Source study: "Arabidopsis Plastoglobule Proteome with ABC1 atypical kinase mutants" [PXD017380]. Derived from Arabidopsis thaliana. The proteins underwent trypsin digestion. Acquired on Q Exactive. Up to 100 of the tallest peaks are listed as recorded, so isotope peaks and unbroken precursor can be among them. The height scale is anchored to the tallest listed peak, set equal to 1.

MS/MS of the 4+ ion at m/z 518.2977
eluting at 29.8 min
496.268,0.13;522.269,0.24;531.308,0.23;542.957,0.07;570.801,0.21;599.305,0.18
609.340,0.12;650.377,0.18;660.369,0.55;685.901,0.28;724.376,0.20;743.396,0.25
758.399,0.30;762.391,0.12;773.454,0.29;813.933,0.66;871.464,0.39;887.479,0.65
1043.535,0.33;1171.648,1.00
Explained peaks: 650.377 [y11²⁺], 660.369 [y5], 685.901 [y12²⁺], 743.396 [y13²⁺], 773.454 [y6], 813.933 [y15-NH3²⁺], 887.479 [y7], 1171.648 [y10]
Possible sequences:
* IITVGTDAKGNINIEEVRK (90%)
Molecular formula: C89H156N26O30
Calculated monoisotopic mass: 2069.1481 Da
Precursor error: +6.6 ppm
Intensity explained: 60%
Backbone bonds with an ion: 7 of 18
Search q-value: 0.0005
Measured neutral mass: 2069.162 Da
Stretches of unproven order: I1-T6, G10-I12, E15-K19